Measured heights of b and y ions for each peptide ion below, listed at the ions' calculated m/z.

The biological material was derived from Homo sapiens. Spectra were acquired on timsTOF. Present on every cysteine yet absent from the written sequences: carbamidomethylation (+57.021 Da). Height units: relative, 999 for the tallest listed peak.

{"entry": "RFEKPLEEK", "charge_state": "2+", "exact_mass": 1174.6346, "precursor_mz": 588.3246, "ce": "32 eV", "moz": [276.155, 304.177, 405.198, 433.219, 518.282, 561.314, 615.335, 658.367, 743.430, 771.451, 872.472, 900.494, 1019.541, 1029.536], "y": [382, 631, 448, 533, 278, 999, 561, 273, 528, 702, 269, 452, 320, 137], "assignment": ["y2", "b2", "y3", "b3", "y4", "b4", "y5", "b5", "y6", "b6", "y7", "b7", "y8", "b8"]}

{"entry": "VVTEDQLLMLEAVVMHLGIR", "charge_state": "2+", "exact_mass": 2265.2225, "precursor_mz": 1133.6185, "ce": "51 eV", "moz": [672.320, 726.408, 785.404, 898.488, 995.582, 1029.529, 1142.613, 1271.655], "y": [935, 448, 943, 480, 312, 999, 312, 400], "assignment": ["b6", "y6", "b7", "b8", "y9", "b9", "b10", "b11"]}

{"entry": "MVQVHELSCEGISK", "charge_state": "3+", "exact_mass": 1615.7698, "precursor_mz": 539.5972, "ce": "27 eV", "moz": [234.145, 347.165, 347.229, 359.175, 404.250, 419.218, 533.293, 580.274, 595.302, 607.271, 629.808, 693.324, 693.838, 724.345, 743.372, 780.356, 837.429, 893.440, 1022.482, 1084.491, 1159.541, 1270.555, 1383.640], "y": [830, 602, 573, 625, 380, 380, 286, 579, 456, 444, 783, 362, 999, 497, 748, 514, 549, 251, 672, 269, 333, 350, 251], "assignment": ["y2", "y6²⁺", "y3", "b3", "y4", "b7²⁺", "y5", "y10²⁺", "b5", "b10²⁺", "y11²⁺", "y6", "y12²⁺", "b6", "y13²⁺", "y7", "b7", "y8", "y9", "b9", "y10", "b11", "b12"]}

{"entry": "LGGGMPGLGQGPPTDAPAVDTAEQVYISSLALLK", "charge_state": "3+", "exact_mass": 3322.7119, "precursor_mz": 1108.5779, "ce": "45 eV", "moz": [260.197, 373.281, 416.196, 444.318, 513.249, 553.845, 557.402, 570.270, 617.874, 644.434, 682.395, 683.354, 717.914, 731.466, 740.376, 768.438, 825.951, 844.550, 868.435, 875.485, 925.456, 959.530, 995.049, 1007.614, 1022.509, 1052.562, 1106.682, 1151.612, 1200.139, 1220.609, 1228.650, 1234.741, 1292.679, 1321.190, 1335.636, 1363.783, 1377.732, 1406.673, 1434.820, 1454.769, 1574.763, 1650.895, 1673.832], "y": [336, 397, 943, 163, 208, 206, 407, 191, 224, 552, 320, 913, 193, 999, 127, 226, 224, 302, 196, 188, 302, 427, 135, 714, 229, 119, 328, 247, 180, 92, 160, 140, 117, 137, 183, 287, 145, 325, 137, 160, 285, 92, 147], "assignment": ["y2", "y3", "b5", "y4", "b6", "y10²⁺", "y5", "b7", "y11²⁺", "y6", "y12²⁺", "b8", "y13²⁺", "y7", "b9", "y14²⁺", "y15²⁺", "y8", "b10", "y16²⁺", "b11", "y18²⁺", "y19²⁺", "y9", "b12", "y20²⁺", "y10", "y22²⁺", "y23²⁺", "b14", "y24²⁺", "y11", "y25²⁺", "y26²⁺", "b15", "y12", "y27²⁺", "b16", "y13", "y29²⁺", "b18", "y15", "b19"]}

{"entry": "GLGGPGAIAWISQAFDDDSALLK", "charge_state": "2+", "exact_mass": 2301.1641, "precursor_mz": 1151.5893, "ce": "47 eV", "moz": [373.281, 510.267, 531.350, 623.351, 646.377, 694.388, 876.431, 880.468, 993.552, 1023.499, 1208.642, 1309.627, 1422.711, 1426.748], "y": [466, 999, 923, 796, 635, 398, 339, 322, 694, 372, 550, 271, 339, 550], "assignment": ["y3", "b7", "y5", "b8", "y6", "b9", "y8", "b10", "b11", "y9", "b13", "y12", "y13", "b15"]}